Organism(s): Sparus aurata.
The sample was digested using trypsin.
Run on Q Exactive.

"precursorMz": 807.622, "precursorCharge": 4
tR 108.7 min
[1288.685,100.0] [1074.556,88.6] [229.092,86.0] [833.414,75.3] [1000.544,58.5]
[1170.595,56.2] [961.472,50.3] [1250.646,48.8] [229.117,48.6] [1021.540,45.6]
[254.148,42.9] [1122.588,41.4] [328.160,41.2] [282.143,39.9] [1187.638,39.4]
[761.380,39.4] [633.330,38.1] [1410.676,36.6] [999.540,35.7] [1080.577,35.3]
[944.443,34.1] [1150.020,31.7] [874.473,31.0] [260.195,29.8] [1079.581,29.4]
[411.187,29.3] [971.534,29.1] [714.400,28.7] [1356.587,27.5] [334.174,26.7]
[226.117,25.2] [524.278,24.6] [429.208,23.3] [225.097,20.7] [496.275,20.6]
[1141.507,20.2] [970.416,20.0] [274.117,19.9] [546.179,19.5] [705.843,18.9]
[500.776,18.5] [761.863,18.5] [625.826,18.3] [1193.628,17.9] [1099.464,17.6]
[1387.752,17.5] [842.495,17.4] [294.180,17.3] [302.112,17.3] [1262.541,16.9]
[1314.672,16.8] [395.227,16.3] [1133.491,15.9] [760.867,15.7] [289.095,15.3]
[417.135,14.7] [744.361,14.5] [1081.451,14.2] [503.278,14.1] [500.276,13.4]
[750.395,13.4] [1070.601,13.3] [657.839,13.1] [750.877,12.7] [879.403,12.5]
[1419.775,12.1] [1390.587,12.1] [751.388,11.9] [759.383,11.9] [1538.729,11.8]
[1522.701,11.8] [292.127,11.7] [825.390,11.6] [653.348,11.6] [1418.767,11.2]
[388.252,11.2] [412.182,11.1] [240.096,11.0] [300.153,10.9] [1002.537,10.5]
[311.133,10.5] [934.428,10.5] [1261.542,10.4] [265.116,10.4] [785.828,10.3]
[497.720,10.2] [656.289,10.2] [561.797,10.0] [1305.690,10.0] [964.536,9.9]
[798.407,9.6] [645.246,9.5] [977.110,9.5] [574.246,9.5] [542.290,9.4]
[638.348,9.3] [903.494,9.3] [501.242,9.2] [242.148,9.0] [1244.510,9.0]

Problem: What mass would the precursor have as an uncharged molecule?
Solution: M = (m/z − 1.00728) × 4 = 3226.459 Da.

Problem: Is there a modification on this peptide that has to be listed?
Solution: Yes. Modification(s): carbamidomethylation on C16.

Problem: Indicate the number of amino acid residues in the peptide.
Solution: 27 residues long.

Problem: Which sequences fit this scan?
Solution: EAVEYLSHPEENYQQC[Carbamidomethyl]GATFIQHTTFK - secure, 99%

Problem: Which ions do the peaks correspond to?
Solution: 294.180 y2 +FK | 395.227 y3 +T | 496.275 y4 +T | 633.330 y5 +H | 874.473 y7 +IQ | 1021.540 y8 +F | 1122.588 y9 +T | 561.797 y9^2 | 1193.628 y10 +A | 1250.646 y11 +G | 625.826 y11^2 | 1410.676 y12 +C[Carbamidomethyl] | 705.843 y12^2 | 1538.729 y13 +Q | 1150.020 y19^2 | 879.403 y22^3 +LSH | 300.153 b3 +EAV | 744.361 y6-NH3 | 760.867 y13-H2O^2 | 825.390 y14-NH3^2 | 1141.507 y19-NH3^2 | 282.143 b3-H2O | 411.187 b4-H2O | 574.246 b5-H2O | 289.095 int. C[Carbamidomethyl]GA | 501.242 int. YLSH
Probably co-isolated: NNVTLLQGC[Carbamidomethyl]IDQLK/2 at m/z 808.43, with 229.092 b2 | 260.195 y2 | 328.160 b3 | 388.252 y3 | 429.208 b4 | 503.278 y4 | 542.290 b5 | 833.414 y7 | 961.472 y8 | 1074.556 y9 | 1187.638 y10 | 1288.685 y11 | 1387.752 y12